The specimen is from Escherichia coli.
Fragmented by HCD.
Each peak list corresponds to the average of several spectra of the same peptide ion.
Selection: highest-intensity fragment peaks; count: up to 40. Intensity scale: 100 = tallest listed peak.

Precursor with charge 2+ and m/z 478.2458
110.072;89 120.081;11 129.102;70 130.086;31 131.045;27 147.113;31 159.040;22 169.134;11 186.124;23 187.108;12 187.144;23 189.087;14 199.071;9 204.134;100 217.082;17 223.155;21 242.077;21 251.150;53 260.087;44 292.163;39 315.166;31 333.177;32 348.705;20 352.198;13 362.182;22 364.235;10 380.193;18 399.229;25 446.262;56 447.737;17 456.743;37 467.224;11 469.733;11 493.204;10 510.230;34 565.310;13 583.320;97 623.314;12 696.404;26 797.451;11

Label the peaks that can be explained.
204.13: y2, 583.32: y5, 110.07: immonium H, 129.10: y1-18, 446.26: y4, 251.15: int. LH, 260.09: b2, 292.16: y5^2+, 510.23: b4, 333.18: y3, 315.17: y3-18, 147.11: y1, 130.09: y1-17, 131.05: a1, 696.40: y6, 399.23: y7^2+, 186.12: y2-18, 159.04: b1, 362.18: int. HLE-18, 242.08: b2-18, 223.16: int. LH-28, 348.71: y6^2+, 380.19: int. HLE, 352.20: int. TLH, 565.31: y5-18, 623.31: b5, 187.11: y2-17, 469.73: parent-17^2+, 797.45: y7, 364.24: int. LHL

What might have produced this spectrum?
[Carbamyl]-DTLHLEGK (99%)

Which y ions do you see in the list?
y1, y2, y3, y4, y5, y6 and y7.

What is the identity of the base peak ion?
The peak at m/z 204.134 belongs to y2, i.e. the last 2 residues (GK), charge 1+.

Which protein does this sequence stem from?
Small ribosomal subunit protein bS1 (rpsA, P0AG67), residues 143 to 150.

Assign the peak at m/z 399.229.
The ion y7^2+ gives the peak at m/z 399.229; it corresponds to the last 7 residues (TLHLEGK), charge 2+.